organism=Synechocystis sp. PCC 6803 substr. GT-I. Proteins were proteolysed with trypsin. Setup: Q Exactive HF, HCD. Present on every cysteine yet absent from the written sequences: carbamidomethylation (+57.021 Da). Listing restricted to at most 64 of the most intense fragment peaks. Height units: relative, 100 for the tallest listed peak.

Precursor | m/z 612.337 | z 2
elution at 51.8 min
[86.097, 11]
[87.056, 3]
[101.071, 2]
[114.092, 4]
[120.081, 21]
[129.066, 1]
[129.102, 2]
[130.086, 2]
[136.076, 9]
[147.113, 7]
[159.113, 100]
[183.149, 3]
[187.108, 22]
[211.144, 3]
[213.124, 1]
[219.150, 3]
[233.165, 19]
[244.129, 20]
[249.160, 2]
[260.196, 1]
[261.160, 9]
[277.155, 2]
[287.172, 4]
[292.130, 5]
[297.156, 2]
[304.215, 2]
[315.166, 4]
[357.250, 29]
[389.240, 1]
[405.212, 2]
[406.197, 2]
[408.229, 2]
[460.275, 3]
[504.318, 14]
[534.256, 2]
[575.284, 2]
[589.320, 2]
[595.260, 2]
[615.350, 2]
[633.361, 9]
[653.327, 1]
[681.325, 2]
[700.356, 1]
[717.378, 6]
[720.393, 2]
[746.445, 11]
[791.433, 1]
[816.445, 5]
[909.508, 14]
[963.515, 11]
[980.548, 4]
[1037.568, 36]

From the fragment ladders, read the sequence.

Neutral mass 1222.659 Da (precursor m/z 612.337, 2+).

Start at 19.018 (water plus a proton) and follow the y series from the C-terminus:
y1 147.113: +128.095 = K
y2 260.196: +113.083 = L/I
y3 357.250: +97.054 = P
y4 504.318: +147.068 = F
y5 633.361: +129.043 = E
y6 746.445: +113.084 = L/I
y7 909.508: +163.063 = Y
y8 980.548: +71.040 = A
y9 1037.568: +57.020 = G
Difference between MH+ and the last y ion: 186.10 = a mass that would fit W, or S + V

b ladder, read from the N-terminal end, beginning with a proton (1.007):
b2 187.108: +186.101 = a mass that would fit S + V
b3 244.129: +57.021 = G
b4 315.166: +71.037 = A

The steps fix <186.101>GAYLEFPLK, where a mass stands for residues that they leave open. Leu and Ile weigh the same, so both are written L.

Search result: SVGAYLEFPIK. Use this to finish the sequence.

SV weighs 186.100, for the gap of 186.101.
Peptide mass: 1222.660 Da (calculated).

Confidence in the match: 99%
Assignments:
159.113  a2
1037.568  y9
357.250  y3
187.108  b2
120.081  Imm-F
244.129  b3
504.318  y4
909.508  y7
86.097  Imm-L/I
963.515  y8-NH3
746.445  y6
633.361  y5
136.076  Imm-Y
147.113  y1
292.130  internal GAY
315.166  b4
980.548  y8
287.172  a4
183.149  internal PI-CO
211.144  internal PI
297.156  b4-H2O
129.102  y1-H2O
277.155  internal YL
130.086  y1-NH3
406.197  internal YLE
249.160  internal YL-CO
405.212  internal GAYL
101.071  internal GA-CO
615.350  y5-H2O
260.196  y2
129.066  internal GA
Likely also present: FLFVQEAIEK [z=2] - b2 261.160, y3 389.240, b3 408.229, y4 460.275, y5 589.320, y6 717.378, y7 816.445